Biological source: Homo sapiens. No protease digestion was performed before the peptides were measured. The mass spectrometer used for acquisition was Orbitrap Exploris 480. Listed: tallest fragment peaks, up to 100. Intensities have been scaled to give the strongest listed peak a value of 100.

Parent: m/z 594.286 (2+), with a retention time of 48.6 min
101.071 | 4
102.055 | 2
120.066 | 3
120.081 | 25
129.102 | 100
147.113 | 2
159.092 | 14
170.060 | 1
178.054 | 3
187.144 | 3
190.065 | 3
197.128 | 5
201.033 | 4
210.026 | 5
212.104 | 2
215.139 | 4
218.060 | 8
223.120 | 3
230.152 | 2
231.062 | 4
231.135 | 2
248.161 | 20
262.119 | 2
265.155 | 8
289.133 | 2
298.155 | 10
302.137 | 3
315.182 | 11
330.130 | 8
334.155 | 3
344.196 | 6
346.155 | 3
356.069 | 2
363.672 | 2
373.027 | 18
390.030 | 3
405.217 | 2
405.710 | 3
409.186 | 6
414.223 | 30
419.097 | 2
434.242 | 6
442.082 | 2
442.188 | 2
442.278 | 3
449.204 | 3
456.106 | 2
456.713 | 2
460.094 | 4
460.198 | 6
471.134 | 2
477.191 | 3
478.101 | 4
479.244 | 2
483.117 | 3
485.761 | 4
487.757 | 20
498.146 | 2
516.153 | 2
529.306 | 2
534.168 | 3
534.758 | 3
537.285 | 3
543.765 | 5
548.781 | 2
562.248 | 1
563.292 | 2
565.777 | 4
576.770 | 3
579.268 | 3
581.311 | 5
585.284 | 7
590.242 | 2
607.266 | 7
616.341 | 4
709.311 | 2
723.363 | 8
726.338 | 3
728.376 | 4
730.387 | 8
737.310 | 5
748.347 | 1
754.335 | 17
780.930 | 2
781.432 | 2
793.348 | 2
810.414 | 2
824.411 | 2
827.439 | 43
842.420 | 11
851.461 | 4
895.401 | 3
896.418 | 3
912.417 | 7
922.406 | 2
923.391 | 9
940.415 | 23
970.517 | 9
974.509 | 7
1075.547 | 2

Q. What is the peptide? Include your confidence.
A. GC[Carbamidomethyl]KNFFWKT (prob. 99%)

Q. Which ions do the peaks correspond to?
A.
102.055 y1-H2O
120.066 y1
120.081 F immonium
159.092 W immonium
190.065 a2
218.060 b2
230.152 y2-H2O
231.135 y2-NH3
248.161 y2
346.155 b3
409.186 int NFF
434.242 y3
442.188 b4-H2O
460.198 b4
485.761 y7 2+
534.758 b8 2+
537.285 int KNFF
565.777 y8 2+
579.268 a5
581.311 y4
585.284 precursor-H2O 2+
590.242 b5-NH3
607.266 b5
726.338 a6
728.376 y5
737.310 b6-NH3
754.335 b6
824.411 y6-H2O
842.420 y6
912.417 a7
922.406 b7-H2O
923.391 b7-NH3
940.415 b7
970.517 y7